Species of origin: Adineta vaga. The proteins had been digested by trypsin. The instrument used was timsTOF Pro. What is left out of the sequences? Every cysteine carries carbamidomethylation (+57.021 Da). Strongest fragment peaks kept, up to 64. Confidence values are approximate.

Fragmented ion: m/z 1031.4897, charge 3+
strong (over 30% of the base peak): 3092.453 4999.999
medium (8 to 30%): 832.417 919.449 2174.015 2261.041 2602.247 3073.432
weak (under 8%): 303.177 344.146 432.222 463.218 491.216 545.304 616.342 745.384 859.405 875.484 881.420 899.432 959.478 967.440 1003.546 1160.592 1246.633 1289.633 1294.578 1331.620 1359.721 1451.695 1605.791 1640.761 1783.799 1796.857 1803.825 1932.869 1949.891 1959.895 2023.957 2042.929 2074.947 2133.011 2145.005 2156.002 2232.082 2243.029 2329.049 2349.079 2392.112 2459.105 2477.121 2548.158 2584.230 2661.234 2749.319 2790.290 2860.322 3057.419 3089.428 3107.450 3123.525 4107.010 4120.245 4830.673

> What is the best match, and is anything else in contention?
VDEFPLCVHLVSDEYEQLSSEALEAGR 99%

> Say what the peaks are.
303.18 y3 +AGR; 432.22 y4 +E; 545.30 y5 +L; 616.34 y6 +A; 745.38 y7 +E; 832.42 y8 +S; 919.45 y9 +S; 1160.59 y11 +QL; 1289.63 y12 +E; 1783.80 y16; 2133.01 y19 +HLV; 2232.08 y20 +V; 2392.11 y21 +C; 2602.25 y23 +PL; 2749.32 y24 +F; 344.15 b3 +VDE; 491.22 b4 +F; 1640.76 b14; 1803.83 b15 +Y; 1932.87 b16 +E; 2174.02 b18 +QL; 2261.04 b19 +S; 2477.12 b21 +SE; 2548.16 b22 +A; 2661.23 b23 +L; 2790.29 b24 +E; 2584.23 y23-H2O; 2042.93 b17-H2O; 2156.00 b18-H2O; 2243.03 b19-H2O; 2459.11 b21-H2O; 463.22 a4; 3092.45 precursor

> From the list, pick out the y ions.
y3, y4, y5, y6, y7, y8, y9, y11, y12, y16, y19, y20, y21, y23 and y24.

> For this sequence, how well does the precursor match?
Calc. m/z 1031.4888, error +0.9 ppm.

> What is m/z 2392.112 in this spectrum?
The m/z 2392.112 peak is y21, meaning the last 21 residues (CVHLVSDEYEQLSSEALEAGR), charge 1+.